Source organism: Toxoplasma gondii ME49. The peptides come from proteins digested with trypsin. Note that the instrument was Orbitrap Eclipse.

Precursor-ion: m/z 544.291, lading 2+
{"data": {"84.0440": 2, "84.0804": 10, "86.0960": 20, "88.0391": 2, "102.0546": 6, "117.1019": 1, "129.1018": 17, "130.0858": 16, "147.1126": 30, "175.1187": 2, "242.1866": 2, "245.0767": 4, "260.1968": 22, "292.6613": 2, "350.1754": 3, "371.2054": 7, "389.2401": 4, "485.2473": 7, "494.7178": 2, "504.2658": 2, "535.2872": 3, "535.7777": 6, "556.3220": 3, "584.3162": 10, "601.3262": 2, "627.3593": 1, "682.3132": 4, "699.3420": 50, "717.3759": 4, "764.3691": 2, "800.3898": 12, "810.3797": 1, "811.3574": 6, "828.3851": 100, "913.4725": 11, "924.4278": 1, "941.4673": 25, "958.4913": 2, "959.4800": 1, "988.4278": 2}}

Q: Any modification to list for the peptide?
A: No modifications to list.

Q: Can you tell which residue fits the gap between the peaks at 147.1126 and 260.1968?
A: The spacing of 113.0842 matches leucine or isoleucine (L/I), whose residue mass is 113.0841.

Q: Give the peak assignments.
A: y1+ +K 147.1126, y2+ +I 260.1968, y3+ +E 389.2401, y4+ +D 504.2658, y6+ +NV 717.3759, b3+ +RVD 371.2054, b4+ +N 485.2473, b5+ +V 584.3162, b5++ 292.6613, b6+ +D 699.3420, b6++ 350.1754, b7+ +E 828.3851, b8+ +I 941.4673, y1-H2O+ 129.1018, y1-NH3+ 130.0858, y2-H2O+ 242.1866, b6-NH3+ 682.3132, b7-H2O+ 810.3797, b7-NH3+ 811.3574, a5+ 556.3220, a7+ 800.3898, a8+ 913.4725, precursor-H2O++ 535.2872, precursor-NH3++ 535.7777, int(DE) 245.0767, Imm-E-H2O 84.0440, Imm-K-NH3 84.0804, Imm-L/I 86.0960, Imm-D 88.0391, Imm-E 102.0546

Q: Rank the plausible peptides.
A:
1. RVDNVDEIK (0.99)

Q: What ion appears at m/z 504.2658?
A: The ion y4+ gives the peak at m/z 504.2658; it corresponds to the last 4 residues (DEIK), charge 1+.

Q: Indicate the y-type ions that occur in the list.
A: y1, y2, y3, y4 and y6.

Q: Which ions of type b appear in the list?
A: b3, b4, b5, b6, b7 and b8.